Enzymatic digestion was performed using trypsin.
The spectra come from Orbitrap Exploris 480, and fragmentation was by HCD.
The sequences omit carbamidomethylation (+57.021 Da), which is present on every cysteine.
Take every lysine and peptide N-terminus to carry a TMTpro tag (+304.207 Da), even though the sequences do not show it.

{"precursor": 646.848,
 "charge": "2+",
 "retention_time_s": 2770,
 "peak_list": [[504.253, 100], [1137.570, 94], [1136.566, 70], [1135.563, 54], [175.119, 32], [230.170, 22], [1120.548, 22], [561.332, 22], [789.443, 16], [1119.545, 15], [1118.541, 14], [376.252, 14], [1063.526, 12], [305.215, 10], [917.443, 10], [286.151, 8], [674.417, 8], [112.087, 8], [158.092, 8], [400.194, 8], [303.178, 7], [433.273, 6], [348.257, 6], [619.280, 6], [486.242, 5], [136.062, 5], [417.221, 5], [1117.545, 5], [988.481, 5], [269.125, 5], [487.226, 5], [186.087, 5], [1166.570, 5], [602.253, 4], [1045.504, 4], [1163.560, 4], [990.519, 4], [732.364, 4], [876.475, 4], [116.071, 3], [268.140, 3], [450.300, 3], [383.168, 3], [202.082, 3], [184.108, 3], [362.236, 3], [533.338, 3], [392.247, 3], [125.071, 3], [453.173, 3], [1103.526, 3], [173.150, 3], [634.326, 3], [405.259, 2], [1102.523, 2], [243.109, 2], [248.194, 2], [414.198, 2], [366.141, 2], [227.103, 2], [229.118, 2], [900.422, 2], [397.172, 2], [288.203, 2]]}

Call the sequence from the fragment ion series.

Since the precursor at m/z 646.848 has charge 2+, its neutral mass is 1291.681 Da.

y series read C-terminus first; origin at water plus a proton (19.018):
y1 175.119: +156.101 = R
y2 303.178: +128.059 = Q
y3 417.221: +114.043 = N
y4 504.253: +87.032 = S
y5 619.280: +115.027 = D
y6 732.364: +113.084 = L/I
y8 917.443: +185.079 = perhaps A + N, or G + Q (order unknown)
Gap from the last y ion to MH+: 375.25 = A with the terminal +304.21

We read the b series from the N-terminus, starting from a proton (1.007):
b1 376.252: +375.245 = A with the terminal +304.21
b2 433.273: +57.021 = G
b3 561.332: +128.059 = Q
b4 674.417: +113.085 = L/I
b5 789.443: +115.026 = D
b6 876.475: +87.032 = S
b7 990.519: +114.044 = N
From the last b ion up to MH+ less water: 284.16 = perhaps Q + R (order unknown)

Answer: the peptide is AGQLDSNQR, with calculated mass 1291.681 Da. These steps cannot tell L from I.

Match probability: 0.99
Ion assignments: [(504.25, "y4"), (175.12, "y1"), (561.33, "b3"), (789.44, "b5"), (376.25, "b1"), (305.22, "cleaved tag"), (917.44, "y8"), (286.15, "y2-NH3"), (674.42, "b4"), (112.09, "imm(R-NH3)"), (158.09, "y1-NH3"), (400.19, "y3-NH3"), (303.18, "y2"), (433.27, "b2"), (348.26, "a1"), (619.28, "y5"), (486.24, "y4-H2O"), (417.22, "y3"), (487.23, "y4-NH3"), (186.09, "internal GQ"), (602.25, "y5-NH3"), (990.52, "b7"), (732.36, "y6"), (876.48, "b6"), (202.08, "internal SN"), (533.34, "a3"), (243.11, "internal NQ"), (414.20, "internal GQLD"), (229.12, "internal LD"), (900.42, "y8-NH3")]